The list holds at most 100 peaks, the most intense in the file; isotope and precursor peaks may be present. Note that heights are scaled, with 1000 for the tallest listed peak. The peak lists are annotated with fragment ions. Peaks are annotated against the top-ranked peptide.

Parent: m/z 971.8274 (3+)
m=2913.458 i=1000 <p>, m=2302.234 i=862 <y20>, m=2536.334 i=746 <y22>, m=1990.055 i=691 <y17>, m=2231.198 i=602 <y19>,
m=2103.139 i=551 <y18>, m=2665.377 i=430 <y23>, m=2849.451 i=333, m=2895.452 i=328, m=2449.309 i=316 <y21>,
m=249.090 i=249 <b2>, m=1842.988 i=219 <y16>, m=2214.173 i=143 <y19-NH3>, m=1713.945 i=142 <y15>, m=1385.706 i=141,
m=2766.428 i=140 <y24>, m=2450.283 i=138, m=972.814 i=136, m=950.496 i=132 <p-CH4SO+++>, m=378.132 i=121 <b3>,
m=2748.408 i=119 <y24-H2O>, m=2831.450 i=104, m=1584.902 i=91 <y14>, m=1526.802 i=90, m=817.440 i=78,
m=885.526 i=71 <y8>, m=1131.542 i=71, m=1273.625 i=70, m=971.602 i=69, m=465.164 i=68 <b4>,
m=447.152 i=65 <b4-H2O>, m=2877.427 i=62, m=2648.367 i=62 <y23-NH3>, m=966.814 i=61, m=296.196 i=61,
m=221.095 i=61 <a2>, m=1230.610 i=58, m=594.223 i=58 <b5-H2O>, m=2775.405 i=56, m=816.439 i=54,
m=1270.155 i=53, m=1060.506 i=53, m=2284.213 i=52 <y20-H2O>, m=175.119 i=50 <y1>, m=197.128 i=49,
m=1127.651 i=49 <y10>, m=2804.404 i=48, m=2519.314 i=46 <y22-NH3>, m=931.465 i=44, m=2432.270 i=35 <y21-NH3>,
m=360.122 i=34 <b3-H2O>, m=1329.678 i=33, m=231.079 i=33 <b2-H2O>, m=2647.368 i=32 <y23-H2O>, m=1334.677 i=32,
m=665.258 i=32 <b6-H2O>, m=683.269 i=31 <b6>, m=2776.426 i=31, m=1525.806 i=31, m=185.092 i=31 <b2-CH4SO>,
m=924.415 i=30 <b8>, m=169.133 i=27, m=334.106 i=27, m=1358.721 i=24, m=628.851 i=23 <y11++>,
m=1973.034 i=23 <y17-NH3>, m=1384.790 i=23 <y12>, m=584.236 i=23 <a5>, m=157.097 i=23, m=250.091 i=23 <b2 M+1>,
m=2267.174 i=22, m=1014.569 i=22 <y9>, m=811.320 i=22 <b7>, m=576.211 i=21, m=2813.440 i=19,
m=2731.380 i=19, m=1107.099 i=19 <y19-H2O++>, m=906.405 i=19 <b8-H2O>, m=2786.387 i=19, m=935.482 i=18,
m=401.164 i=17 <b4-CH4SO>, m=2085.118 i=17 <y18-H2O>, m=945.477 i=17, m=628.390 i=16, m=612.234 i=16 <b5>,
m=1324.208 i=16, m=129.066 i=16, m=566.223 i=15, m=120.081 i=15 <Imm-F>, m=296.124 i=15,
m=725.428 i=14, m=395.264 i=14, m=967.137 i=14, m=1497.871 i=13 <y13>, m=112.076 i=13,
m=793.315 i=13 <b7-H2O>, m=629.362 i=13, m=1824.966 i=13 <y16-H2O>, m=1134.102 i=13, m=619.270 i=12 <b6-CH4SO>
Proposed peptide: M[Oxidation]TESFAQLFEESLKEIETRPGSIVR
Assignment confidence: confident, 99%
Molecular formula: C127H205N33O43S; Monoisotopic mass: 2912.4590 Da; Bonds covered: 18 of 24; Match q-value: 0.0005; Protein: Small ribosomal subunit protein bS1 (rpsA, P0AG69); Residues whose order the peaks leave open: T18-V24

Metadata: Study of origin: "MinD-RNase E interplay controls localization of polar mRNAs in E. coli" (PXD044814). This sample is of Escherichia coli origin. Sample details: strain: chi1488 (minicell-producing); material: minicells (cell poles); extract: anti-GFP pull-down of MS2-GFP-bound RNA, on-bead tryptic digest. The proteins underwent trypsin digestion. Instrument: Q Exactive Plus. Processing: isotope clusters collapsed and converted to charge 1; other peaks left as measured.